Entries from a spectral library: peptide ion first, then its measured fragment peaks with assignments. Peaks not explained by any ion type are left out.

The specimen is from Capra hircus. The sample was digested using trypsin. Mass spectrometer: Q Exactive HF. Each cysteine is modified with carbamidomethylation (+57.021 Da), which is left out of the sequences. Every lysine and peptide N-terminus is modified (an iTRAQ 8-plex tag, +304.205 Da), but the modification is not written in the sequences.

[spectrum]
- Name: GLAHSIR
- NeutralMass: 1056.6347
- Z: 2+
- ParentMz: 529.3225
(770.446, 6) <b5>, (752.433, 8) <b5-H2O>
(696.411, 11) <y6>, (683.411, 9) <b4>
(655.414, 9) <a4>, (583.331, 20) <y5>
(546.352, 57) <b3>, (518.356, 7) <a3>
(512.293, 14) <y4>, (495.270, 14) <y4-NH3>
(475.314, 32) <b2>, (447.320, 17) <a2>
(385.725, 22) <b5^2+>, (376.720, 24) <b5-H2O^2+>
(375.235, 13) <y3>, (362.230, 36) <b1>
(358.210, 6) <y3-NH3>, (342.209, 27) <b4^2+>
(288.204, 7) <y2>, (225.098, 14) <int. HS>
(209.104, 12) <int. AH>, (201.123, 6) <int. SI>
(181.109, 5) <int. AH-CO>, (175.119, 67) <y1>
(173.129, 12) <int. SI-CO>, (158.093, 14) <y1-NH3>
(112.087, 6) <imm. R-NH3>, (110.071, 100) <imm. H>
P(correct): 0.99

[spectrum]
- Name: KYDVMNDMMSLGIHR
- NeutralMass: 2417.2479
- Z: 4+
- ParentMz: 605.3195
(813.442, 23) <y7>, (737.889, 60) <b7^2+>
(682.409, 40) <y6>, (623.361, 15) <b5^2+>
(595.372, 11) <y5>, (557.838, 19) <b4^2+>
(508.302, 100) <b3^2+>, (482.284, 32) <y4>
(369.259, 12) <b1^2+>, (175.119, 35) <y1>
(158.094, 10) <y1-NH3>, (110.071, 39) <imm. H>
(104.053, 73) <imm. M>
P(correct): 0.99

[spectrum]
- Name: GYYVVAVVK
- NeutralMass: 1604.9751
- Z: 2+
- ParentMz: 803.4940
(1056.610, 21) <b7>, (957.532, 56) <b6>
(918.634, 5) <y6>, (886.497, 52) <b5>
(858.499, 5) <a5>, (819.560, 8) <y5>
(787.425, 75) <b4>, (759.427, 20) <a4>
(720.493, 15) <y4>, (688.356, 100) <b3>
(660.360, 36) <a3>, (649.452, 13) <y3>
(550.383, 21) <y2>, (525.293, 58) <b2>
(497.300, 42) <a2>, (451.314, 52) <y1>
(433.245, 6) <int. YVVA>, (362.231, 57) <b1>
(305.210, 18) <cleaved tag>, (270.182, 7) <int. VVA>
(171.113, 6) <int. VA>, (136.076, 25) <imm. Y>
P(correct): 0.99

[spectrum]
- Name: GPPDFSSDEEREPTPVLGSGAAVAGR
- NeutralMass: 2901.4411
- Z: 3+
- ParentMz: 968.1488
(1253.704, 41) <y14 M+1>, (1252.700, 33) <y14>
(1108.047, 8) <b18^2+>, (1055.603, 25) <y12 M+1>
(1054.599, 25) <y12>, (898.477, 18) <y18^2+>
(858.478, 19) <y10>, (833.951, 9) <y17^2+>
(769.426, 9) <y16^2+>, (745.398, 25) <y9>
(688.376, 7) <y8>, (671.365, 15) <b4>
(601.346, 9) <y7>, (473.283, 6) <y5>
(362.230, 100) <b1>, (310.140, 11) <int. PPD>
(303.178, 9) <y3>, (286.151, 8) <y3-NH3>
(232.141, 7) <y2>, (215.115, 7) <y2-NH3>
(175.119, 29) <y1>, (158.092, 12) <y1-NH3>
(112.087, 14) <imm. R-NH3>
P(correct): 0.99